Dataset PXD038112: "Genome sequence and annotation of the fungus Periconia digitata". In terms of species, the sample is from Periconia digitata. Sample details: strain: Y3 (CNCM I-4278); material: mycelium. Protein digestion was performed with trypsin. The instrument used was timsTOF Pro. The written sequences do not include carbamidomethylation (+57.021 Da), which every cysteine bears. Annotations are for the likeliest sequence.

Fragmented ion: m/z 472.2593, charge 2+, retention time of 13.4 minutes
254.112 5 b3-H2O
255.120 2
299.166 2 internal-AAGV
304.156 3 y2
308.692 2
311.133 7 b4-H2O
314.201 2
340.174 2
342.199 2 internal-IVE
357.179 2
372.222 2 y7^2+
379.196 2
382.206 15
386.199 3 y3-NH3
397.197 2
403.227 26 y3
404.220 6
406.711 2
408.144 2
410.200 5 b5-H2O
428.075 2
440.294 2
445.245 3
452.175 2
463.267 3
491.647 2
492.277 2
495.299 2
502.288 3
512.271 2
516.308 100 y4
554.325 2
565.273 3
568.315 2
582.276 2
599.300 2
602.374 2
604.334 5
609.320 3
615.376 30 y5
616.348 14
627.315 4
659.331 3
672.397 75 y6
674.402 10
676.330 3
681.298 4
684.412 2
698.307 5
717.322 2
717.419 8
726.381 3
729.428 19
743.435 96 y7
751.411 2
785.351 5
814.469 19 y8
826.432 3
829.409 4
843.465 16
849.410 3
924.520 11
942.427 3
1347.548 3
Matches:
1. EAAGVIVER, secure
Calculated monoisotopic mass: 942.5134 Da | Explained intensity: 64% | Backbone bonds with an ion: 7 of 8 | Protein: Succinate--CoA ligase [ADP-forming] subunit alpha, mitochondrial (PDIGIT_LOCUS7086, A0A9W4UGU1) | Organism: Periconia digitata | Residues whose order the peaks leave open: E8-R9